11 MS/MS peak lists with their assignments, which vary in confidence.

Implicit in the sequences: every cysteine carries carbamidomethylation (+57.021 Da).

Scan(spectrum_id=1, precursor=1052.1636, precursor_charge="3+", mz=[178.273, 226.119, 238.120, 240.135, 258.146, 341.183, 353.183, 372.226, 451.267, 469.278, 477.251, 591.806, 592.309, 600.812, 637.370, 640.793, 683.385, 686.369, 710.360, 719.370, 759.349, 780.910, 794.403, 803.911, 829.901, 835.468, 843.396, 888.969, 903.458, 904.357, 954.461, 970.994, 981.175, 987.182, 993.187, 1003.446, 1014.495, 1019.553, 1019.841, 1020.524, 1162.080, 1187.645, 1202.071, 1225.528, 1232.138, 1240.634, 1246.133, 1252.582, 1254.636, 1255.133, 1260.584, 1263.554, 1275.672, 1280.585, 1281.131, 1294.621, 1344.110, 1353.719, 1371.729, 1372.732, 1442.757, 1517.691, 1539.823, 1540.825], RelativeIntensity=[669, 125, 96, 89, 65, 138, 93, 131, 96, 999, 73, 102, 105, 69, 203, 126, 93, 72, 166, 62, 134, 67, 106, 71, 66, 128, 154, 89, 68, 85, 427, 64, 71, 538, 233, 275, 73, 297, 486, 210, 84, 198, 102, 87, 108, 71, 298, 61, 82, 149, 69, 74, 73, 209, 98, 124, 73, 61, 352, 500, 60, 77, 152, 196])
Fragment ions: nothing assigned
Suggested sequence: unassigned

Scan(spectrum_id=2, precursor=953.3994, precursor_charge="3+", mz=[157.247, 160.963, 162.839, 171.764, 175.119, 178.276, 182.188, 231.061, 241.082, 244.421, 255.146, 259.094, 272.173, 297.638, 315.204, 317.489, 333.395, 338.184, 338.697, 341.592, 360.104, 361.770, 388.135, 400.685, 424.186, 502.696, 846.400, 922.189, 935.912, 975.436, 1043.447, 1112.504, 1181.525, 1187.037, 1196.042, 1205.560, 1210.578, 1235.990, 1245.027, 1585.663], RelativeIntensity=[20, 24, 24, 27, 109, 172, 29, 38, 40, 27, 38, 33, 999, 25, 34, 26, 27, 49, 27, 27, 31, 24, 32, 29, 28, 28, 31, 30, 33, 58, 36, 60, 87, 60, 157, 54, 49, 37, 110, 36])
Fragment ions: nothing assigned
Suggested sequence: none found

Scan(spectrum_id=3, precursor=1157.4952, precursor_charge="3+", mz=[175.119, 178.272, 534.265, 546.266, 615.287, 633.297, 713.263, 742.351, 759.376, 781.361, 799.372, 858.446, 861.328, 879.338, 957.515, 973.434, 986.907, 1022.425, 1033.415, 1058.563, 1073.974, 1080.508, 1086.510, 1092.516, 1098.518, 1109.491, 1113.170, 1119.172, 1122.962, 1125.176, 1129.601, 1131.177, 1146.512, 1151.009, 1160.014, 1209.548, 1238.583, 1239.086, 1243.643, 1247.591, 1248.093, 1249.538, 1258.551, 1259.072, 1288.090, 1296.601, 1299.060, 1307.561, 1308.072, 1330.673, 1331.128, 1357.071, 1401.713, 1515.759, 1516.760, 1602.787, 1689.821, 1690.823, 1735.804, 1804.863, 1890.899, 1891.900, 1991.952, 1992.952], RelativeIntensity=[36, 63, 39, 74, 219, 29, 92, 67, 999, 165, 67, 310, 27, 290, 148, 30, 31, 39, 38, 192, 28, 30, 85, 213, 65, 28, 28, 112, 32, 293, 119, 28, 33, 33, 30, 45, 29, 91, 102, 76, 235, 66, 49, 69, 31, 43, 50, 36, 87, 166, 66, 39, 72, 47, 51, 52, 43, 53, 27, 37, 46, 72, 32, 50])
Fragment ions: 175.119: y1+ | 534.265: y5+ | 759.376: y7+ | 858.446: y8+ | 957.515: y9+ | 1058.563: y10+ | 1129.601: y11+ | 1243.643: y12+ | 1330.673: y13+ | 1401.713: y14+ | 1515.759: y15+ | 1602.787: y16+ | 1689.821: y17+ | 1890.899: y19+ | 1991.952: y20+ | 1247.591: y25++ | 546.266: b5+ | 713.263: b6+ | 742.351: y7-NH3+ | 1238.583: y25-H2O++ | 1239.086: y25-NH3++ | 615.287: b6-H3PO4+ | 879.338: b8-H3PO4+ | 1033.415: b10-H3PO4+ | 1307.561: b26-H3PO4++ | 1308.072: b26-H3PO4++ 13C | 1516.760: y15+ 13C | 1690.823: y17+ 13C | 1891.900: y19+ 13C | 1992.952: y20+ 13C
Suggested sequence: SSSQRS(+79.97)PS(+79.97)PGPNHTSNSSNASNATVVPQNSSAR
How sure: good, 85%
Could also be: S(+79.97)SSQRSPS(+79.97)PGPNHTSNSSNASNATVVPQNSSAR (speculative, 5%)
Mods: phosphorylation on S6 and phosphorylation on S8; Formula: C130H214N48O60P2; Precursor mass error: -0.2 ppm; Intensity explained: 62%

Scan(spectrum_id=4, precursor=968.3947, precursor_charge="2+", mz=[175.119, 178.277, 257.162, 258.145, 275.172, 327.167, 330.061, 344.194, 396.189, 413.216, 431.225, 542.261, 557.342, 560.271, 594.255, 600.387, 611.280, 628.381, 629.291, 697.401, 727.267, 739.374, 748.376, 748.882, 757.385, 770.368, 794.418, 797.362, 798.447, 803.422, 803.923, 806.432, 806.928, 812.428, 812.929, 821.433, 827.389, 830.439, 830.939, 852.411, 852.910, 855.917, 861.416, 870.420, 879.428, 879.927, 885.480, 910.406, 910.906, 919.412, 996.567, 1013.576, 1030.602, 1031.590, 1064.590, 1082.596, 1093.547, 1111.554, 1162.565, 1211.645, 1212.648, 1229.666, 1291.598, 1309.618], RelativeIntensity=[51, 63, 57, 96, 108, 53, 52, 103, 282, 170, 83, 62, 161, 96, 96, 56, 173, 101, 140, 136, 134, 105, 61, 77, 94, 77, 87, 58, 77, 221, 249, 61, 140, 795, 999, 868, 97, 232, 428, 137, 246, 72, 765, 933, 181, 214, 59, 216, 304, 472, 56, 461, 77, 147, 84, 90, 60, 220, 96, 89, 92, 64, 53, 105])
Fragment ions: 275.172: y2+ | 557.342: b5+ | 628.381: b6+ | 1111.554: b10+ | 257.162: y2-H2O+ | 258.145: y2-NH3+ | 344.194: y3-H3PO4+ | 431.225: y4-H3PO4+ | 560.271: y5-H3PO4+ | 727.267: y6-H3PO4+ | 697.401: b7-H3PO4+ | 798.447: b8-H3PO4+ | 879.428: b8-NH3+ | 885.480: b9-H3PO4+ | 1013.576: b10-H3PO4+ | 1093.547: b10-H2O+ | 1309.618: b12-H3PO4+ | 600.387: a6+ | 919.412: precursor-H3PO4++
Suggested sequence: LSSLRAS(+79.97)TSKS(+79.97)ESS(+79.97)QK
How sure: tentative, 50%
Could also be: LSSLRAST(+79.97)SKS(+79.97)ESS(+79.97)QK (speculative, 20%); LSSLRASTS(+79.97)KS(+79.97)ESS(+79.97)QK (speculative, 15%); LSSLRAS(+79.97)TSKS(+79.97)ES(+79.97)SQK (speculative, 5%); other (speculative, 10%)

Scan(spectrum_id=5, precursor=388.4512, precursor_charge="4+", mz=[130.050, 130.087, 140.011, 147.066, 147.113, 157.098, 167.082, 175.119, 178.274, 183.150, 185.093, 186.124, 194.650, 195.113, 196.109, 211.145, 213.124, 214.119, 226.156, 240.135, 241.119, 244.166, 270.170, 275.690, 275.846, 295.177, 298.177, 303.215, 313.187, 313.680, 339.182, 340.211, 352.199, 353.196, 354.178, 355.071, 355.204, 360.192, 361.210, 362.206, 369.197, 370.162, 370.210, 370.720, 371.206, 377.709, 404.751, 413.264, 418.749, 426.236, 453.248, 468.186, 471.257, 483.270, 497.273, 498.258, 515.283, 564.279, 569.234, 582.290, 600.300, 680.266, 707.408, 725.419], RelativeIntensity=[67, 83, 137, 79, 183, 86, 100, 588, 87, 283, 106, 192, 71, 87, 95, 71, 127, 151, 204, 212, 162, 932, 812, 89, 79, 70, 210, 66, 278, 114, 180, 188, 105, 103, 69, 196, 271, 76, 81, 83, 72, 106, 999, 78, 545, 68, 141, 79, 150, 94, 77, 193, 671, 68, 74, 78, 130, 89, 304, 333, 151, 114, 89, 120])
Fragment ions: 147.113: y1+ | 244.166: y2+ | 468.186: y4+ | 569.234: y5+ | 515.283: b4+ | 370.720: b6++ | 130.087: y1-NH3+ | 226.156: y2-H2O+ | 313.187: y3-H3PO4+ | 157.098: y3-H3PO4++ | 370.210: y4-H3PO4+ | 471.257: y5-H3PO4+ | 600.300: y6-H3PO4+ | 680.266: y6-H2O+ | 240.135: b2-H2O+ | 241.119: b2-NH3+ | 370.162: b3-NH3+ | 185.093: b3-H2O++ | 497.273: b4-H2O+ | 498.258: b4-NH3+ | 313.680: b5-NH3++ | 362.206: b6-NH3++ | 418.749: b7-NH3++ | 483.270: b8-NH3++ | 183.150: int. PI-CO | 211.145: int. PI | 371.206: y4-H3PO4+ 13C
Suggested sequence: KEEKKPIETGS(+79.97)PK
How sure: firm, 99%
Could also be: nothing close
Mods: phosphorylation on S11; Formula: C64H112N17O25P; Precursor mass error: +0.3 ppm; Intensity explained: 54%

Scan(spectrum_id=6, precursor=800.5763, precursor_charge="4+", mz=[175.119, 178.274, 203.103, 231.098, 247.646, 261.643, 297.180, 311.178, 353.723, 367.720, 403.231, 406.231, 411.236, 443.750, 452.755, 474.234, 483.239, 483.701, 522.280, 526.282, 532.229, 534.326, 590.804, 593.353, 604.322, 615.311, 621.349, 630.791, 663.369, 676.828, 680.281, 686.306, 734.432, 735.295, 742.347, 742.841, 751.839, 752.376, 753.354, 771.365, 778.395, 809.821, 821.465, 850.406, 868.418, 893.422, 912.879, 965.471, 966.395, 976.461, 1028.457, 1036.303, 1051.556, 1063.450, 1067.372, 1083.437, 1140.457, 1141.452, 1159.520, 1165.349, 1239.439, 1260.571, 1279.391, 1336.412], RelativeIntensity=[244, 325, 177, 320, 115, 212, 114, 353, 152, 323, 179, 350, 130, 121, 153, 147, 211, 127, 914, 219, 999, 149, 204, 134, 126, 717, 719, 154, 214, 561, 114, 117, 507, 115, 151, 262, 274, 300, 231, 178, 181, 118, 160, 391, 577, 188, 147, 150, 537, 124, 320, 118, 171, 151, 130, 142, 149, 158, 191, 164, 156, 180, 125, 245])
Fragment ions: 406.231: y4+ | 534.326: y5+ | 663.369: y6+ | 778.395: y7+ | 893.422: y8+ | 522.280: b4+ | 261.643: b4++ | 621.349: b5+ | 311.178: b5++ | 734.432: b6+ | 367.720: b6++ | 821.465: b7+ | 411.236: b7++ | 1051.556: b9+ | 526.282: b9++ | 590.804: b10++ | 676.828: b12++ | 742.347: b13++ | 976.461: y9-H3PO4+ | 809.821: y14-H3PO4++ | 604.322: b5-NH3+ | 452.755: b8-H2O++ | 593.353: a5+ | 742.841: b13++ 13C
Suggested sequence: KQQHVISTEEGDMMETNS(+79.97)T(+79.97)DDEKSTAK
How sure: tentative, 40%
Could also be: KQQHVISTEEGDMMET(+79.97)NST(+79.97)DDEKSTAK (speculative, 35%); KQQHVISTEEGDMMET(+79.97)NS(+79.97)TDDEKSTAK (speculative, 25%)

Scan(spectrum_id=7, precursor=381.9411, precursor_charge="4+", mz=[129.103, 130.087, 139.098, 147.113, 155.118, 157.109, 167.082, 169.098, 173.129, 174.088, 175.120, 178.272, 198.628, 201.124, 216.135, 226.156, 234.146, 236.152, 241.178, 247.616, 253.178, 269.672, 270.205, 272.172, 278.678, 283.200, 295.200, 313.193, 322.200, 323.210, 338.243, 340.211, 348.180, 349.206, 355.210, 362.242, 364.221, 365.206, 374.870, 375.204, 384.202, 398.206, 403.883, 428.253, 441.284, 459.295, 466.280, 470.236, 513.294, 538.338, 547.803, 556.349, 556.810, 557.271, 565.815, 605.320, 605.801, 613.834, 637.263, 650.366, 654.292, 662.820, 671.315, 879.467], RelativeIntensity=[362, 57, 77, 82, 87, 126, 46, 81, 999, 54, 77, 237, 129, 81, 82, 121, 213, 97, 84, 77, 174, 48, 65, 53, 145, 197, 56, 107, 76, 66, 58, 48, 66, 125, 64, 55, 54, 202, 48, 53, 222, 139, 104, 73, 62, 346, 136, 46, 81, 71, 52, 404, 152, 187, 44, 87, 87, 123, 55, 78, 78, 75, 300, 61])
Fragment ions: 147.113: y1+ | 234.146: y2+ | 362.242: y3+ | 459.295: y4+ | 556.349: y5+ | 278.678: y5++ | 605.801: y10++ | 662.820: y11++ | 201.124: b2+ | 129.103: y1-H2O+ | 130.087: y1-NH3+ | 216.135: y2-H2O+ | 441.284: y4-H2O+ | 538.338: y5-H2O+ | 269.672: y5-H2O++ | 513.294: y9-H3PO4++ | 556.810: y10-H3PO4++ | 613.834: y11-H3PO4++ | 173.129: a2+ | 226.156: int. PK | 313.193: int. PKS | 323.210: int. PPK
Suggested sequence: TVNSTRET(+79.97)PPKSK
How sure: fair, 70%
Could also be: TVNST(+79.97)RETPPKSK (speculative, 15%); TVNS(+79.97)TRETPPKSK (speculative, 10%)

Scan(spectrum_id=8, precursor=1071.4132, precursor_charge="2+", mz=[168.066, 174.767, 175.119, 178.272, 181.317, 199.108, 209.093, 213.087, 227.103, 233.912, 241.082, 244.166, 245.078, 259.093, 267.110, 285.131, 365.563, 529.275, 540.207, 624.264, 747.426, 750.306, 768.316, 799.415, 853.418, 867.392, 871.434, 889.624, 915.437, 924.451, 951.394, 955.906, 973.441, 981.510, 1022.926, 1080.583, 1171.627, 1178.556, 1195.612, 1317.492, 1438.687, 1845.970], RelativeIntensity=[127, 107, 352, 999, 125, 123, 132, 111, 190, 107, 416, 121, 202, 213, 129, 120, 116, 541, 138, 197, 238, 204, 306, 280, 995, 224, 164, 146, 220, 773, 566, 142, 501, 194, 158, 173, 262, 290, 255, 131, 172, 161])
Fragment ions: nothing assigned
Suggested sequence: unknown

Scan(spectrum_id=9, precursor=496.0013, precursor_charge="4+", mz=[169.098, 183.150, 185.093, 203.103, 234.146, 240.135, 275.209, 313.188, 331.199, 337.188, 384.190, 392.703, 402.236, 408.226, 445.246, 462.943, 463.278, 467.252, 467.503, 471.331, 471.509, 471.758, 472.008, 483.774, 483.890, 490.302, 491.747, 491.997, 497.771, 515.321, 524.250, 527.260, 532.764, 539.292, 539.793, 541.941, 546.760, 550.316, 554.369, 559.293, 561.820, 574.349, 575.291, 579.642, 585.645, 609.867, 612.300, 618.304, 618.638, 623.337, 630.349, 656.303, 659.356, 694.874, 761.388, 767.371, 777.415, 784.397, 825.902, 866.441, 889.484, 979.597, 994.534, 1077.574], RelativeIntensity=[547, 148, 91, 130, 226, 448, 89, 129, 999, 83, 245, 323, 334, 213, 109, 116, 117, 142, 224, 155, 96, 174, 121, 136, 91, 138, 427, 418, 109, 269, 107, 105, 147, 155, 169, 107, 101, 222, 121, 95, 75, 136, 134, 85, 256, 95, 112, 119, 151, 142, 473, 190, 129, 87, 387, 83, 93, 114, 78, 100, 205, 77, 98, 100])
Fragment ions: 234.146: y2+ | 331.199: y3+ | 402.236: y4+ | 515.321: y5+ | 630.349: y6+ | 761.388: y7+ | 889.484: y8+ | 445.246: y8++ | 550.316: y10++ | 575.291: y15+++ | 618.304: y16+++ | 546.760: b9++ | 527.260: b13+++ | 825.902: b14++ | 612.300: b16+++ | 313.188: y3-H2O+ | 240.135: b2-H2O+ | 784.397: b7-H3PO4+ | 392.703: b7-H3PO4++ | 994.534: b9-H3PO4+ | 497.771: b9-H3PO4++ | 561.820: b10-H3PO4++ | 471.509: precursor-H3PO4++++ | 491.747: precursor-NH3++++ | 169.098: int. AP | 185.093: int. PS | 471.758: precursor-H3PO4++++ 13C | 472.008: precursor-H3PO4++++ 13C2 | 491.997: precursor-NH3++++ 13C | 618.638: y16+++ 13C
Suggested sequence: KETERAS(+79.97)PIKMDLAPSK
How sure: good, 90%
Could also be: KET(+79.97)ERASPIKMDLAPSK (speculative, 5%)
Mods: phosphorylation on S7; Formula: C81H142N23O30PS; Precursor mass error: +0.5 ppm; Intensity explained: 62%

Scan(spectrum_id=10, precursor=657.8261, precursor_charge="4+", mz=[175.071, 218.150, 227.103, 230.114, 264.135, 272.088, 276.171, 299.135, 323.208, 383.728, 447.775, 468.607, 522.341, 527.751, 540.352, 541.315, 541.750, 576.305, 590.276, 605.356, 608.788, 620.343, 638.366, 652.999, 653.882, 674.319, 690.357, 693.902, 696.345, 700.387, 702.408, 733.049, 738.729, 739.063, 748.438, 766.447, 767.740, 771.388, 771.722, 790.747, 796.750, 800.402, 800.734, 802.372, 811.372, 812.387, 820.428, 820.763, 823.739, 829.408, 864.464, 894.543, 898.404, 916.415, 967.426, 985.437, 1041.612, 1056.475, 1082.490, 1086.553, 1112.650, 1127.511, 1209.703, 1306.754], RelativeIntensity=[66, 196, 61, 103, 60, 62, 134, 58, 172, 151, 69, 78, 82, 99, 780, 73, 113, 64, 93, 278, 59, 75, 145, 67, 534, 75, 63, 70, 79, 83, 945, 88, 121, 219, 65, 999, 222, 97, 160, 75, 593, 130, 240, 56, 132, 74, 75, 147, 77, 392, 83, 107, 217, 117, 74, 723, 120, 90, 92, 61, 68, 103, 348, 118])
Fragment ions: 218.150: y2+ | 540.352: y5+ | 766.447: y7+ | 383.728: y7++ | 894.543: y8+ | 447.775: y8++ | 1041.612: y9+ | 1112.650: y10+ | 1209.703: y11+ | 605.356: y11++ | 1306.754: y12+ | 653.882: y12++ | 702.408: y13++ | 468.607: y13+++ | 690.357: y18+++ | 733.049: y19+++ | 771.388: y20+++ | 800.402: y21+++ | 230.114: b3+ | 748.438: y7-H2O+ | 299.135: b4-H2O+ | 812.387: b8-NH3+ | 1127.511: b11-H3PO4+ | 175.071: int. SS | 227.103: int. PE | 276.171: int. FK | 323.208: int. PPK | 541.315: int. PPAFK | 620.343: int. PEPPKA | 638.366: int. PPPAFK | 771.722: y20+++ 13C | 800.734: y21+++ 13C
Suggested sequence: AASSDQLRDNS(+79.97)PPPAFKPEPPKAK
How sure: tentative, 55%
Could also be: AASS(+79.97)DQLRDNSPPPAFKPEPPKAK (speculative, 30%); AAS(+79.97)SDQLRDNSPPPAFKPEPPKAK (speculative, 10%)

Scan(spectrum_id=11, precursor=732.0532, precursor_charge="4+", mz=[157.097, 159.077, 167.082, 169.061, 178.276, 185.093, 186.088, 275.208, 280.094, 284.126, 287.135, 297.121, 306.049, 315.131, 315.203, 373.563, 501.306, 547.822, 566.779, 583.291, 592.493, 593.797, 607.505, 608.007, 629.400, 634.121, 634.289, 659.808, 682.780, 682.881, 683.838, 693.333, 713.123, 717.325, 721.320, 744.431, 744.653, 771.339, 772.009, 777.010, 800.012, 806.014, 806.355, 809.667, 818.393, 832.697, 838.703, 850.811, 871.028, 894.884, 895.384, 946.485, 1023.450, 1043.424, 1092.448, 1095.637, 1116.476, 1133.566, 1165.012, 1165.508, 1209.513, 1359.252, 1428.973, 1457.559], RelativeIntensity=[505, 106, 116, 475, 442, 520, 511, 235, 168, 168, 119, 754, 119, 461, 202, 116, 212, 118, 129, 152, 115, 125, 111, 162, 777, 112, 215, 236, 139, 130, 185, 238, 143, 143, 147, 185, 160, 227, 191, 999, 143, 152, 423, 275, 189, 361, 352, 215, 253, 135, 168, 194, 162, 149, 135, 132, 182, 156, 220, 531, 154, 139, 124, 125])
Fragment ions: 275.208: y2+ | 629.400: y5+ | 315.203: y5++ | 744.431: y6+ | 946.485: y8+ | 566.779: y10++ | 659.808: y12++ | 717.325: y13++ | 809.667: y22+++ | 871.028: y24+++ | 315.131: b3+ | 894.884: y17-H3PO4++ | 1023.450: y19-H3PO4++ | 1116.476: y21-H3PO4++ | 1165.012: y22-H3PO4++ | 169.061: b2-H2O+ | 297.121: b3-H2O+ | 159.077: a2+ | 287.135: a3+ | 284.126: int. PAD | 895.384: y17-H3PO4++ 13C | 1165.508: y22-H3PO4++ 13C
Suggested sequence: EGQPSPADEKGNDS(+79.97)DGEGESDDPEKKK
How sure: good, 95%
Could also be: nothing close
Mods: phosphorylation on S14; Formula: C113H178N33O56P; Precursor mass error: +0.1 ppm; Intensity explained: 40%

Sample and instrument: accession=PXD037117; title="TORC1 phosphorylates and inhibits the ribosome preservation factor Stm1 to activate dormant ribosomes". Organisms in this study: Saccharomyces cerevisiae and Homo sapiens. The study asks how TORC1 controls dormant ribosomes held by the preservation factor Stm1 under rapamycin or nitrogen starvation, and whether TORC1 phosphorylates Stm1 on re-feeding; the mammalian ortholog SERBP1 is also studied. Which instrument? Orbitrap Fusion Lumos.